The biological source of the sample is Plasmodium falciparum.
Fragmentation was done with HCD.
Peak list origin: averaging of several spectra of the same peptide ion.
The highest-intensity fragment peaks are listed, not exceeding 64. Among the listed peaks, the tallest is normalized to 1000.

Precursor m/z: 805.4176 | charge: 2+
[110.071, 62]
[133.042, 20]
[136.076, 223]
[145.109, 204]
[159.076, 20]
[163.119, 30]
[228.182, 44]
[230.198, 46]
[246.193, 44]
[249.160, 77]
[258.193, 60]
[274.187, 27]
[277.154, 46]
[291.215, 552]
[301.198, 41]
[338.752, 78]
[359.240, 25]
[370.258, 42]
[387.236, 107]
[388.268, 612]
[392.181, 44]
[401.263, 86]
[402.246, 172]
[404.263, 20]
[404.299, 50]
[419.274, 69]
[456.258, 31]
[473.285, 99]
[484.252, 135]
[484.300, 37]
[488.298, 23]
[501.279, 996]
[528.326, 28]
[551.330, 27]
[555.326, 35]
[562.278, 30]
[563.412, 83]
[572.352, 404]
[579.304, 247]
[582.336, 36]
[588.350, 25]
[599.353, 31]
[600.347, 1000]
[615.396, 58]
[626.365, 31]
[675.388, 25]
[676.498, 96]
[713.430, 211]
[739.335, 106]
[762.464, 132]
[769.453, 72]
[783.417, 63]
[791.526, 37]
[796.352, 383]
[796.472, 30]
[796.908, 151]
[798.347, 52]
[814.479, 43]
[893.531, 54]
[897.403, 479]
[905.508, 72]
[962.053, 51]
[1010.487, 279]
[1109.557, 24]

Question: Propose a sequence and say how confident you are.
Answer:
1. [+144.1021]-LENVLTGC[+57.0215]C[+57.0215]QK[+144.1021]	0.99

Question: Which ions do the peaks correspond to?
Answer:
133.042: Imm-C(cam)
145.109: cleaved tag
159.076: internal TG
230.198: a(1)
258.193: b(1)
274.187: y(1)-NH3
291.215: y(1)
359.240: a(2)
387.236: b(2)
401.263: y(2)-H2O
402.246: y(2)-NH3
419.274: y(2)
473.285: a(3)
484.252: b(3)-NH3
501.279: b(3)
562.278: y(3)-NH3
572.352: a(4)
579.304: y(3)
582.336: b(4)-H2O
600.347: b(4)
713.430: b(5)
739.335: y(4)
796.352: y(5)
796.472: b(6)-H2O
796.908: p-NH3^2
814.479: b(6)
897.403: y(6)
1010.487: y(7)
1109.557: y(8)

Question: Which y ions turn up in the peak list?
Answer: y1, y2, y3, y4, y5, y6, y7 and y8.

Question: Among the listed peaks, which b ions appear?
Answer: b1, b2, b3, b4, b5 and b6.